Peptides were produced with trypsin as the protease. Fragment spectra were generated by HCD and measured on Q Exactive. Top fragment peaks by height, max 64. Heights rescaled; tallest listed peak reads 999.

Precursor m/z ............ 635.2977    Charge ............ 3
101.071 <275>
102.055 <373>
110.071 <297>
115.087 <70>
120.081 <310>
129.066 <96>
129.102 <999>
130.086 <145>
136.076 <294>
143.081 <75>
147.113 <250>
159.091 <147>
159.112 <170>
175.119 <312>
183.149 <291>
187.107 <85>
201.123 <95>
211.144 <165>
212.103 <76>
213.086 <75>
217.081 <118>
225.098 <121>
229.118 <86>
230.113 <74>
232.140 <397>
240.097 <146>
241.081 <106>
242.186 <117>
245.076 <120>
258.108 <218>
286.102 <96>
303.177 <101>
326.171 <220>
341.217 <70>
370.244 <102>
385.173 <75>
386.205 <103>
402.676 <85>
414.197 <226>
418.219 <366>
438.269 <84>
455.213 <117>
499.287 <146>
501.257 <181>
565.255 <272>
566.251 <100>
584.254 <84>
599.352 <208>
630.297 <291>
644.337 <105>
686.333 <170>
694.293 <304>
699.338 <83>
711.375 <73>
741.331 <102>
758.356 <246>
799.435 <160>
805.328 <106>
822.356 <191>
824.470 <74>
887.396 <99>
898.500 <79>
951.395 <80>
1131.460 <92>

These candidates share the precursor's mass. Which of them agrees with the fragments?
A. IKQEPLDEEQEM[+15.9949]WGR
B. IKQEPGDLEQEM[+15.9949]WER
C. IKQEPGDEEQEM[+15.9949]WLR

A, sequence IKQEPLDEEQEM[+15.9949]WGR.

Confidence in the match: 0.99
Fragment annotation: 175.12 = y1 +R | 232.14 = y2 +G | 418.22 = y3 +W | 565.26 = y4 +M[+15.9949] | 694.29 = y5 +E | 822.36 = y6 +Q | 951.40 = y7 +E | 242.19 = b2 +IK | 370.24 = b3 +Q | 499.29 = b4 +E | 501.26 = y4-CH4SO | 630.30 = y5-CH4SO | 758.36 = y6-CH4SO | 805.33 = y6-NH3 | 402.68 = y6-H2O^2 | 887.40 = y14-NH3^2 | 326.17 = int. PLD | 386.21 = int. KQE | 455.21 = int. EPLD | 584.25 = int. PLDEE | 101.07 = immonium Q | 102.06 = immonium E | 159.09 = immonium W